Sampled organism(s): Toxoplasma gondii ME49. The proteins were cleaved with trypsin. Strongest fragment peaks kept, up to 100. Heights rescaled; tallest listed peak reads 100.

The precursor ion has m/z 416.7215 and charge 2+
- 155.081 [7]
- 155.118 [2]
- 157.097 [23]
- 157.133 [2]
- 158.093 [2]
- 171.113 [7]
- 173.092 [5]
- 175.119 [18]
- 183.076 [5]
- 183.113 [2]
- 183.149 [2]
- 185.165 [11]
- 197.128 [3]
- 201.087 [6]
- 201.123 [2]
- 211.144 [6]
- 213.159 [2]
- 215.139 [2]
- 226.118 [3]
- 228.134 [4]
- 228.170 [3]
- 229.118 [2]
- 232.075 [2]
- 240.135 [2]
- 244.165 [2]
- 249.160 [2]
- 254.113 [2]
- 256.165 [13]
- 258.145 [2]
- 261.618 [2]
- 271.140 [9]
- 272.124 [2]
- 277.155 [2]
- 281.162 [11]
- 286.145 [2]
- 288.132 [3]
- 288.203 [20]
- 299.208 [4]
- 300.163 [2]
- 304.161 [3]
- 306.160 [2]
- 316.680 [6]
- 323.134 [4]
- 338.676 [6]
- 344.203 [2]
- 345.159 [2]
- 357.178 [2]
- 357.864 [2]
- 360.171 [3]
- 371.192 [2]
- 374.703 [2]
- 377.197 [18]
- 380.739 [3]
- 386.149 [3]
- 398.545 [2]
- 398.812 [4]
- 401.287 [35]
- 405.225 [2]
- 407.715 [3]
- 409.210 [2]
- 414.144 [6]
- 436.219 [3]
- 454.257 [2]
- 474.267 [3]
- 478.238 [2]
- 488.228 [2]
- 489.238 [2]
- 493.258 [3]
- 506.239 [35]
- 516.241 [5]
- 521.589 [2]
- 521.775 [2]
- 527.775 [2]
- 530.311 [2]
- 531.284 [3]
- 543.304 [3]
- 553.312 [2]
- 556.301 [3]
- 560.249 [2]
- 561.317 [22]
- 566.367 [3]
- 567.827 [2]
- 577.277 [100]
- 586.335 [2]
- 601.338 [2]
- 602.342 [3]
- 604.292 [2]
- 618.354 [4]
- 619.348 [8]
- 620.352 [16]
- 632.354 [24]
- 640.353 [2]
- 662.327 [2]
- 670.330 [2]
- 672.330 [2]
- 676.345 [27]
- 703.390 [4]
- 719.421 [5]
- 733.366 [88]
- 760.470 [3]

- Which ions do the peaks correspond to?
  175.119: y1+ +R
306.160: y2+ +M
377.197: y3+ +A
506.239: y4+ +E
577.277: y5+ +A
676.345: y6+ +V
338.676: y6++
733.366: y7+ +G
157.097: b2+ +VG
256.165: b3+ +V
158.093: y1-NH3+
360.171: y3-NH3+
488.228: y4-H2O+
560.249: y5-NH3+
228.170: a3+
407.715: precursor-H2O++
171.113: int. VA
173.092: int. AE-CO
183.076: int. AE-H2O
201.087: int. AE
228.134: int. GVA
254.113: int. AEA-H2O
272.124: int. AEA
357.178: int. GVAE
371.192: int. VAEA

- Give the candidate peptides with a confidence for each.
  #1 VGVAEAMR: high